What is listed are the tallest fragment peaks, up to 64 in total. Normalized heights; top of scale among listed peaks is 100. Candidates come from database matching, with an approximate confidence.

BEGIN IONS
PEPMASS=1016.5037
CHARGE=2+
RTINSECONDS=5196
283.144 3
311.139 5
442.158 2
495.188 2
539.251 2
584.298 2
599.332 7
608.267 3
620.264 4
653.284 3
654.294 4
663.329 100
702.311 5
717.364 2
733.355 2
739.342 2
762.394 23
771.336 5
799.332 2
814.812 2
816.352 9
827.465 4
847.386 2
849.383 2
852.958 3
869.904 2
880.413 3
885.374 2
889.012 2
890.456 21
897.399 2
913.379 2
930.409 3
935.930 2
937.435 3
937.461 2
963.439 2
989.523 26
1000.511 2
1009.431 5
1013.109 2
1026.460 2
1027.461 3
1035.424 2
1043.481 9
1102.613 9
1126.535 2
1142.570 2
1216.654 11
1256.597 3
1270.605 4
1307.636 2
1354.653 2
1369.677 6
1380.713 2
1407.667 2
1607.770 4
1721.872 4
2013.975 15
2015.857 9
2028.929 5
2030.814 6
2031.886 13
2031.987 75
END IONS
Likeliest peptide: FYIDNYNIVQVPM[+15.9949]MLR, probability 50%; or FYIDNYNIVQVPMM[+15.9949]LR, probability 45%
Localization is not certain.
Precursor neutral mass: 2030.993 Da
Assigned peaks for the first candidate: y5 = 663.329 | precursor = 2031.987 | y8 = 989.523 | y6 = 762.394 | y7 = 890.456 | y10 = 1216.654 | b6 = 816.352 | y9 = 1102.613 | b8 = 1043.481 | y5-CH4SO = 599.332 | b11 = 1369.677 | b2 = 311.139 | y14 = 1721.872 | b10 = 1270.605 | a2 = 283.144 | b7 = 930.409 | b5 = 653.284 | b7-NH3 = 913.379 | b4 = 539.251 | b6-NH3 = 799.332 | b8-NH3 = 1026.460

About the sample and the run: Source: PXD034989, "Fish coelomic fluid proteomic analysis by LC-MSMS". Enzyme used for proteolysis: trypsin. Run on timsTOF Pro.